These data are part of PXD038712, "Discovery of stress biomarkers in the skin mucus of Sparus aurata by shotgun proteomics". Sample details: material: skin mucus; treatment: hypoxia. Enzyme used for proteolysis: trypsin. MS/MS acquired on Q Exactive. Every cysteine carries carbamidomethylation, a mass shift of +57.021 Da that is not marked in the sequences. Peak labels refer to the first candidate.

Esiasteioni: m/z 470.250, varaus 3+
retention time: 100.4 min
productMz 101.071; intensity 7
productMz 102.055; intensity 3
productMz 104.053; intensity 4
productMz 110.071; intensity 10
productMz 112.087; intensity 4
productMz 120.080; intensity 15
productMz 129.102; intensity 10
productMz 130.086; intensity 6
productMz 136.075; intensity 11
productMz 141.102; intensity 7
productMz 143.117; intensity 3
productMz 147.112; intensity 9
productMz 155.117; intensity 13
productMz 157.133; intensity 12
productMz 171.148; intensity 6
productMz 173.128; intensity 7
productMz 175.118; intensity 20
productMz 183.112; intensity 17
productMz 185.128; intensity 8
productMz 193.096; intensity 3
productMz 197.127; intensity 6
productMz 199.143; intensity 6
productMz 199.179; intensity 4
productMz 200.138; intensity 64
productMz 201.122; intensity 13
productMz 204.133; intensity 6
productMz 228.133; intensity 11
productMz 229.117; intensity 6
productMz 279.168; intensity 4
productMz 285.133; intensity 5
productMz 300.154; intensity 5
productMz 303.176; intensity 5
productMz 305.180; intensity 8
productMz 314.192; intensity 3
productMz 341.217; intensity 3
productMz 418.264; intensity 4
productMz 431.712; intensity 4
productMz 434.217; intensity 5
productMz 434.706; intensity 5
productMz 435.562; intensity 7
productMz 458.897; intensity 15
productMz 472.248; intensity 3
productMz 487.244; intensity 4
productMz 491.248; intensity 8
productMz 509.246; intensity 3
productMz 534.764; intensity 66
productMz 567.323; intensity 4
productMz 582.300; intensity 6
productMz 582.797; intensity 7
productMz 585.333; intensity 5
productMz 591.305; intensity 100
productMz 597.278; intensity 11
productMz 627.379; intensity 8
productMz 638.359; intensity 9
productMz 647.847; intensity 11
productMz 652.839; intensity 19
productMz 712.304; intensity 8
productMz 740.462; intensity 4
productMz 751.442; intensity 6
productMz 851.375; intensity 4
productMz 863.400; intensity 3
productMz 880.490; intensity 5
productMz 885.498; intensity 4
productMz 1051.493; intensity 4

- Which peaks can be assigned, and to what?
  * 175.118 = y1 +R
* 303.176 = y2 +Q
* 434.217 = y3 +M
* 597.278 = y4 +Y
* 712.304 = y5 +D
* 434.706 = y6²⁺ +R
* 491.248 = y7²⁺ +L
* 534.764 = y8²⁺ +S
* 591.305 = y9²⁺ +L
* 647.847 = y10²⁺ +L
* 228.133 = b2 +NL
* 341.217 = b3 +L
* 851.375 = y6-NH3
* 1051.493 = y8-NH3
* 582.300 = y9-H2O²⁺
* 582.797 = y9-NH3²⁺
* 200.138 = a2
* 173.128 = int(LS-CO)
* 183.112 = int(LS-H2O)
* 201.122 = int(LS)
* 472.248 = int(SLRD)
* 101.071 = Imm-Q
* 104.053 = Imm-M
* 112.087 = Imm-R-NH3
* 136.075 = Imm-Y

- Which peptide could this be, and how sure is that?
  {"NLLSLRDYMQR": 0.99}
Probable co-eluting peptide: LALDIEIATYRK (3+, m/z 469.27): y1 147.112, b2 185.128, y4 567.323, y5 638.359, y6 751.442, y7 880.490